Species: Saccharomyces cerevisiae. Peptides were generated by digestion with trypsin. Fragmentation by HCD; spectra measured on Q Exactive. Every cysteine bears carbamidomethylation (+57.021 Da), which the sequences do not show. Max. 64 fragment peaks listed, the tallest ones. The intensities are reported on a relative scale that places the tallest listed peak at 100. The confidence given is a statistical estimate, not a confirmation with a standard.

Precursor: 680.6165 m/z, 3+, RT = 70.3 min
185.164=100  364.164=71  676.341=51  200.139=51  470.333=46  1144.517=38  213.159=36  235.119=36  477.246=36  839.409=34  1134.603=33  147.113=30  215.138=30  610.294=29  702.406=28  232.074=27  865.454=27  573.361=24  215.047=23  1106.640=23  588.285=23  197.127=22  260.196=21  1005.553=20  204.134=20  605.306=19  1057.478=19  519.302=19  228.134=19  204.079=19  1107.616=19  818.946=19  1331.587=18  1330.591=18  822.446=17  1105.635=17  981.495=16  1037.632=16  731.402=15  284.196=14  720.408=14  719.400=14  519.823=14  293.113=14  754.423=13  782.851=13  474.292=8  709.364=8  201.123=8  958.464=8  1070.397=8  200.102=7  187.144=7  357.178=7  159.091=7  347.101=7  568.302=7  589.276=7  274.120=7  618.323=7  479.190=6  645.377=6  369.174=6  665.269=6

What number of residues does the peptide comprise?
The peptide has 17 residues.

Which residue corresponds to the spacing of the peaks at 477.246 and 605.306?
The match is glutamine (Q): gap 128.060, residue mass 128.059.

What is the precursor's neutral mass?
Subtract 1.00728 from the m/z and multiply the result by 3: 2038.828 Da.

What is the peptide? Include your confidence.
ACDEPHWSSMYAQLCGK (99%)

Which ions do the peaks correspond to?
147.113 y1, 159.091 immonium W, 204.079 a2, 204.134 y2, 232.074 b2, 347.101 b3, 364.164 y3, 477.246 y4, 479.190 internal-DEPH, 588.285 y5-NH3, 605.306 y5, 676.341 y6, 782.851 y13²⁺, 839.409 y7, 1057.478 y9, 1070.397 b9, 1144.517 y10, 1330.591 y11, 1331.587 y11 M+1

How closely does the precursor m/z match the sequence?
m/z (calc) = 680.6185; error = -2.9 ppm.

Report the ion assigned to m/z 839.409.
The identity of the m/z 839.409 peak is y7: the last 7 residues (YAQLCGK), charge 1+.

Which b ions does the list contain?
b2, b3 and b9.